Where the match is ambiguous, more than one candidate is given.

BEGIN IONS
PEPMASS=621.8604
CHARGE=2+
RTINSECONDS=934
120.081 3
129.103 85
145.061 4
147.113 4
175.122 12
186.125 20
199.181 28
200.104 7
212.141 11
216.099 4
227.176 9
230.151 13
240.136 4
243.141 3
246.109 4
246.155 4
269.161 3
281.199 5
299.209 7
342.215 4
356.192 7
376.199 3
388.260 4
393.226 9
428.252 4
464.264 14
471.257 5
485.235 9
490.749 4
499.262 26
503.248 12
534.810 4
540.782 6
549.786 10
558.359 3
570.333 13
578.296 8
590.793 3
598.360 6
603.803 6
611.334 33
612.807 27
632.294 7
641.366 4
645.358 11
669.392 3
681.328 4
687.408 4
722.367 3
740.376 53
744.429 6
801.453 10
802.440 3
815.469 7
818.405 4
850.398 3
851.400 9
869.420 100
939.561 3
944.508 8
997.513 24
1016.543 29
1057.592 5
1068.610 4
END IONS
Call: LISQNEAVAAVK - 90%
PTMs: none; Molecular formula: C54H95N15O18; Monoisotopic mass: 1241.6980 Da; Precursor error: +6.7 ppm; Explained intensity: 24%; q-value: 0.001; Organism: Acididesulfobacillus acetoxydans; Residues whose order the peaks leave open: S3-Q4, A7-V8, A9-V11
Annotation:
y1-18: 129.103
y1: 147.113
a2: 199.181
b2: 227.176
y4: 388.260
y6: 558.359
y7-18: 669.392
y7: 687.408
y8: 801.453
y10: 1016.543
Apparently also in the isolation window: GKIEAVGGKVEVG (2+), giving b2 186.125, b3 299.209, b4 428.252, b6 598.360, y7 645.358, y8 744.429, y9 815.469, b10 939.561, y10 944.508, y11 1057.592, b11 1068.610

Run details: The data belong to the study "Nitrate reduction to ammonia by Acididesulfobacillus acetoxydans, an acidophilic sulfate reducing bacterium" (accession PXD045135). Organism(s): Acididesulfobacillus acetoxydans. Sample conditions: strain: DSM 29876; material: cells; medium: anoxic basal medium with glycerol and yeast extract; time: mid-exponential phase; treatment: nitrate as electron acceptor (20 mM nitrate). The proteins had been digested by trypsin. The peptide ions were fragmented by HCD; the mass spectrometer was Orbitrap Exploris 480.